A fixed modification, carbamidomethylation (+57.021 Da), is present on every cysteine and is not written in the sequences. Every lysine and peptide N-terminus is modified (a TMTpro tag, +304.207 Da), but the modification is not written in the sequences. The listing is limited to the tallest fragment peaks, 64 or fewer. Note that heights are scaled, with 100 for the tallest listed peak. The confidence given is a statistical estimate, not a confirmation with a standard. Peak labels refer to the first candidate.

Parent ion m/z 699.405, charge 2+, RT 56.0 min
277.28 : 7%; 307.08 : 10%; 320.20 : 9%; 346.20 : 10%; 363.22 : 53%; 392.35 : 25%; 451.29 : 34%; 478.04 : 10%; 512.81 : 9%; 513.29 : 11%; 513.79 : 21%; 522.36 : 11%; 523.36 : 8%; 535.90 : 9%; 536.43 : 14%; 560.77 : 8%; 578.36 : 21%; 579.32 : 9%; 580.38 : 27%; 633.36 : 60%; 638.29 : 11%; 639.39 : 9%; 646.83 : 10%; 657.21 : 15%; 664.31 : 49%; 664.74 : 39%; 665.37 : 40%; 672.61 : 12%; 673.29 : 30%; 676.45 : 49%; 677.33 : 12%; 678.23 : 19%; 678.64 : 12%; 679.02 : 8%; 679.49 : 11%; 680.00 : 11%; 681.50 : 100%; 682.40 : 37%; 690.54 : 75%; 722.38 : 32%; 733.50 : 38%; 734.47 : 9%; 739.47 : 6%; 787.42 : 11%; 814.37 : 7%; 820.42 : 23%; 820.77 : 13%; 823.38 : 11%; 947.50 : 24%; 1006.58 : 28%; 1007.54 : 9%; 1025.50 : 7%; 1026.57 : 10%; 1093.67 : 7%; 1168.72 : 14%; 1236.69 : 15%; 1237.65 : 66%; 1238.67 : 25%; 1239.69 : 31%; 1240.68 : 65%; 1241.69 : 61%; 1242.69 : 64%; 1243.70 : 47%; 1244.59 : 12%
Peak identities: 392.35 [b1], 451.29 [y1], 522.36 [y2], 578.36 [b2], 676.45 [y4], 677.33 [y4 isotope], 690.54 [prec-18^2], 722.38 [b4], 733.50 [y5], 734.47 [y5 isotope], 820.42 [y6], 947.50 [b7], 1006.58 [y7], 1007.54 [y7 isotope]
Proposed sequence: SWSGPGAK (prob. 0.99)
Mods: only the fixed ones | Calculated monoisotopic mass: 1396.7960 Da | Intensity explained: 25% | Bond coverage: 6 of 7 | Protein match: DUF3263 domain-containing protein (KY5_3678c, A0A291QB14) | Position in protein: 31-38 | Species: Streptomyces formicae | Order not fixed by the main ion series: P5-G6

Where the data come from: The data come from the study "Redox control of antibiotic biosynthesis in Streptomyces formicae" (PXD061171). The biological source of the sample is Streptomyces formicae. Digestion enzyme: trypsin. The fragmentation method was CID, and the measurements were made on Orbitrap Eclipse. Low-resolution MS/MS; allow 0.5 m/z on fragment masses.